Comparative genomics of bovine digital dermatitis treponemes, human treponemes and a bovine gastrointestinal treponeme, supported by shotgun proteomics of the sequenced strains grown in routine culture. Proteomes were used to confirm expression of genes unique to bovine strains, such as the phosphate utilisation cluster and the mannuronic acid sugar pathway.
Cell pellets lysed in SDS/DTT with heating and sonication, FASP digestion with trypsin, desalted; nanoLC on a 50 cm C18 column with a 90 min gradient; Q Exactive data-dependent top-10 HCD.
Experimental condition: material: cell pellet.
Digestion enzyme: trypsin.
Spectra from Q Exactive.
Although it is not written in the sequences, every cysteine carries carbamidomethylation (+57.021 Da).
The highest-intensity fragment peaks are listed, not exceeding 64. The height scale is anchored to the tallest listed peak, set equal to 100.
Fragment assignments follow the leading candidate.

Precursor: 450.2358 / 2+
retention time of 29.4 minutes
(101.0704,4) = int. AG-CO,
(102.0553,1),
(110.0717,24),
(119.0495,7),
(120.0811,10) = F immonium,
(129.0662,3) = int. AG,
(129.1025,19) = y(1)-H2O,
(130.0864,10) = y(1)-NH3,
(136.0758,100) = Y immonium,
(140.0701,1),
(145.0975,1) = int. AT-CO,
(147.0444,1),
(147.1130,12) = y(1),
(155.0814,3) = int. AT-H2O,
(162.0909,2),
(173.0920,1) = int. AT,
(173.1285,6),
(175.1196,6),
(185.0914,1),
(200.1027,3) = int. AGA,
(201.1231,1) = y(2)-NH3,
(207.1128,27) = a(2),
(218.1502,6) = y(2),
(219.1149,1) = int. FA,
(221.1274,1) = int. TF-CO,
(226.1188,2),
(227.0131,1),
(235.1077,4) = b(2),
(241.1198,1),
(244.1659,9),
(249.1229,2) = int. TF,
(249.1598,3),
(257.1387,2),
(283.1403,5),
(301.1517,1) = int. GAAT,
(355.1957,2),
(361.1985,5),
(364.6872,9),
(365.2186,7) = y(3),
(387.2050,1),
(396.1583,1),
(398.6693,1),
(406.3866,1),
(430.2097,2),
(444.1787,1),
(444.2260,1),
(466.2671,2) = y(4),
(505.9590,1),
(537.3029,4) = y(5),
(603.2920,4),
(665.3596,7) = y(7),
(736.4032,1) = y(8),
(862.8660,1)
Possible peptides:
  YAGAATFAK (prob. 0.99)
Mods: none; Formula: C42H62N10O12; Matched intensity: 69%; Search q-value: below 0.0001; Source protein: Enolase (eno, A0AAE6M6D2); Order taken from the database: G3-A4